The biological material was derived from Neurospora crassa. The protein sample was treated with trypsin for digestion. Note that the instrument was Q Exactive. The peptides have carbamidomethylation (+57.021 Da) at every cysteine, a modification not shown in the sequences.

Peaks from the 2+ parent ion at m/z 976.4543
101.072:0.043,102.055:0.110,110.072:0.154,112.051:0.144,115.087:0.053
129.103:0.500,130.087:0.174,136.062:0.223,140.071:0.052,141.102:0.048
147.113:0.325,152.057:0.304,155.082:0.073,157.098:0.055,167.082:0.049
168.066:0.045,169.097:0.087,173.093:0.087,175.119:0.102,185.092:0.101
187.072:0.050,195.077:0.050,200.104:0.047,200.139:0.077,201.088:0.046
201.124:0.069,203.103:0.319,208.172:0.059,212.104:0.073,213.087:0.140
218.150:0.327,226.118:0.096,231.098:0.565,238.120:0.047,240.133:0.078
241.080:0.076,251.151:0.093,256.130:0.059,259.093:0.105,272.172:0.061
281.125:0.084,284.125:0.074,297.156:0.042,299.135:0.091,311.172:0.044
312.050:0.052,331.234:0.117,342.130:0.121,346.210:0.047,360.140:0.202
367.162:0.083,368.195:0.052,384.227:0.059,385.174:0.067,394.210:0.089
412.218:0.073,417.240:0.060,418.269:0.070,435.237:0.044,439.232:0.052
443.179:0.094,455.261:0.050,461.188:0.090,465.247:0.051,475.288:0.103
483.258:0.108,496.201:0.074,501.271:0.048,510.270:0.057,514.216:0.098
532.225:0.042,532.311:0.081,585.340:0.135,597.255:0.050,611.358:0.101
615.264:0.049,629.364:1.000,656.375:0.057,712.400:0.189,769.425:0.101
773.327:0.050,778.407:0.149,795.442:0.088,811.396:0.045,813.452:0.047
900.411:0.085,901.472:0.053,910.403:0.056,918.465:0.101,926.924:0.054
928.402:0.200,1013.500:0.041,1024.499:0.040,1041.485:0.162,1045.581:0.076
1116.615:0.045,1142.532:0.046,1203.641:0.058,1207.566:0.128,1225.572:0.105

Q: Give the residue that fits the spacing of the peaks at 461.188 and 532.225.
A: Gap: 71.037 | Match: alanine (A) | Residue mass: 71.037

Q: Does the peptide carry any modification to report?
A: Yes. On the peptide: phosphorylation on T12.

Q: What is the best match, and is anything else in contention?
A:
1) TEETATSAHLTT[Phospho]PGGSLAK (99%)

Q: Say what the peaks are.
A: y_1 = 147.113 | y_2 = 218.150 | y_3 = 331.234 | y_4 = 418.269 | y_5 = 475.288 | y_6 = 532.311 | y_7 = 629.364 | y_10 = 1024.499 | b_2 = 231.098 | b_3 = 360.140 | b_4 = 461.188 | b_5 = 532.225 | b_9 = 928.402 | b_10 = 1041.485 | b_11 = 1142.532 | y_1-H2O = 129.103 | y_1-NH3 = 130.087 | y_2-H2O = 200.139 | y_2-NH3 = 201.124 | y_8-H3PO4 = 712.400 | y_9-H3PO4 = 813.452 | b_2-H2O = 213.087 | b_3-H2O = 342.130 | b_4-H2O = 443.179 | b_5-H2O = 514.216 | b_6-H2O = 615.264 | b_8-H2O = 773.327 | b_12-H3PO4 = 1225.572 | a_2 = 203.103 | a_9 = 900.411 | int. PG = 155.082 | int. TA = 173.093 | int. PGG = 212.104 | int. EE-H2O = 241.080 | int. HL = 251.151 | int. EE = 259.093 | int. PGGS = 299.135 | int. PGGSL = 412.218 | int. PGGSLA = 483.258 | immonium E = 102.055 | immonium H = 110.072

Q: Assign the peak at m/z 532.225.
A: m/z 532.225 represents b_5, namely the first 5 residues (TEETA), charge 1+.